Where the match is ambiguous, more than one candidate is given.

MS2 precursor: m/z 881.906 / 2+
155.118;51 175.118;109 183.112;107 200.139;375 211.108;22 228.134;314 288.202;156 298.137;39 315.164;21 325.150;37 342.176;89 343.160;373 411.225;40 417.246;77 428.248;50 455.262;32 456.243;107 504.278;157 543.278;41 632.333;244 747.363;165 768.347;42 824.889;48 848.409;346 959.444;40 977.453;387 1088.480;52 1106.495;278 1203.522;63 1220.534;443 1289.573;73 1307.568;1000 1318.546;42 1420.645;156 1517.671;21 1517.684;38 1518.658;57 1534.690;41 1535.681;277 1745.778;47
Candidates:
#1 NLN(+0.98)LSNEETDQSEIR 99%
Molecular formula: C70H115N21O32; Backbone bonds with an ion: 14 of 14; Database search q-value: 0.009; Observed mass: 1761.797 Da; Residues the ladder does not order: none
Matched peaks: 175.118 y1; 288.202 y2; 417.246 y3; 504.278 y4; 632.333 y5; 747.363 y6; 848.409 y7; 977.453 y8; 1106.495 y9; 1220.534 y10; 1307.568 y11; 1420.645 y12; 1535.681 y13; 768.347 y13(2+); 824.889 y14(2+); 228.134 b2; 343.160 b3; 456.243 b4; 543.278 b5; 959.444 y8-18; 1088.480 y9-18; 1203.522 y10-17; 1517.671 y13-18; 1518.658 y13-17; 211.108 b2-17; 325.150 b3-18; 200.139 a2; 315.164 a3; 428.248 a4

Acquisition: Sample source (organism): Homo sapiens. Proteolysis was carried out with trypsin. Data were collected with HCD fragmentation on Q Exactive.